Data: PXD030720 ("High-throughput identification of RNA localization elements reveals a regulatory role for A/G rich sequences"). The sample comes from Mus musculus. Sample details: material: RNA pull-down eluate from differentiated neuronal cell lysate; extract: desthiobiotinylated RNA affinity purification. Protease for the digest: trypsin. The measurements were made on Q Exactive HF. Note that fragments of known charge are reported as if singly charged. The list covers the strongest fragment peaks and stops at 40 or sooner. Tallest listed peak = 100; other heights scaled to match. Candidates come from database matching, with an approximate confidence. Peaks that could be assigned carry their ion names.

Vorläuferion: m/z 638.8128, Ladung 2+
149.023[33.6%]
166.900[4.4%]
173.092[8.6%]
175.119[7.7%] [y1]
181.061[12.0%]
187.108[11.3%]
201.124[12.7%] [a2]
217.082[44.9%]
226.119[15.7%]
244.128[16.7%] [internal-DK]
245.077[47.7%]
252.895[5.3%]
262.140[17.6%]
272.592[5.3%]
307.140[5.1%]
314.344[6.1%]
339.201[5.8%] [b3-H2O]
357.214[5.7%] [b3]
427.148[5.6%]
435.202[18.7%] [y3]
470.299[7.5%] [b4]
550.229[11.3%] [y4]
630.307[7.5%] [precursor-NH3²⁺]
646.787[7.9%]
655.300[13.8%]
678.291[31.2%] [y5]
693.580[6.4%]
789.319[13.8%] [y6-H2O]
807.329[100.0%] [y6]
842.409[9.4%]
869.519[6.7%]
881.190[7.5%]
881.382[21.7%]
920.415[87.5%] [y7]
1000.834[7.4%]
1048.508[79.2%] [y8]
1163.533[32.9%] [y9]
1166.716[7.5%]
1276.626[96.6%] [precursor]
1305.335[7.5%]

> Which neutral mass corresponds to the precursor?
With 1.00728 as the proton mass, (m/z − 1.00728) × 2 = 1275.611 Da.

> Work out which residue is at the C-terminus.
R, arginine.

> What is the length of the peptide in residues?
Length: 10 residues.

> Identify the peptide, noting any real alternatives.
IDKLEQDMER (prob. 0.99)

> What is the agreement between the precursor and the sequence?
m/z calculated: 638.8137. Resulting error: -1.5 ppm.